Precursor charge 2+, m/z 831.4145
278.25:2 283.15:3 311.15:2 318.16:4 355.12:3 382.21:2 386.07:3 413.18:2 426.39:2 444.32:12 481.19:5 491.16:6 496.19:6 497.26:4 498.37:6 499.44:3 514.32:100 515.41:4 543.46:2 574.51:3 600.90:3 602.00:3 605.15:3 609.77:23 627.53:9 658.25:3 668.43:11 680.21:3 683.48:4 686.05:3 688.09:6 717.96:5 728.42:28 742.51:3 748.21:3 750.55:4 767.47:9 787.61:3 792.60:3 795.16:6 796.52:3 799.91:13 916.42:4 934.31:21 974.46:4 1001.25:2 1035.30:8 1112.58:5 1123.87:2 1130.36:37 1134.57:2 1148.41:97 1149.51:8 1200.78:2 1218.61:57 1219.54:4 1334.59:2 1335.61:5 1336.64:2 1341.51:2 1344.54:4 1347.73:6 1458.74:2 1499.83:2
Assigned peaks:
318.16 y3
514.32 y5
627.53 y6
728.42 y7
974.46 y9
1218.61 y11
609.77 y11²⁺
1347.73 y12
444.32 b5
688.09 b7
934.31 b9
1035.30 b10
1148.41 b11
1344.54 b13
496.19 y5-H2O
916.42 b9-H2O
1130.36 b11-H2O
515.41 y5 M+1
1149.51 b11 M+1
1219.54 y11 M+1
Call: DAGAEPM[Oxidation]FVTIPVNGK
Confidence: 99%
Next best: none
Modified residues: oxidation on M7 | Calculated monoisotopic mass: 1660.8131 Da | Matched intensity: 74% | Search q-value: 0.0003 | Protein match: Protein DltD (dltD, P39578) | Species: Bacillus subtilis

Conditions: Taxon: Bacillus subtilis subsp. subtilis str. 168. Conditions of this sample: strain: 168; material: cells; medium: LB; extract: anti-FLAG affinity pull-down, in-gel tryptic digest. The proteins were cleaved with trypsin. Mass spectrometer: Q Exactive Plus. MS2 resolution: low (0.5 m/z tolerance).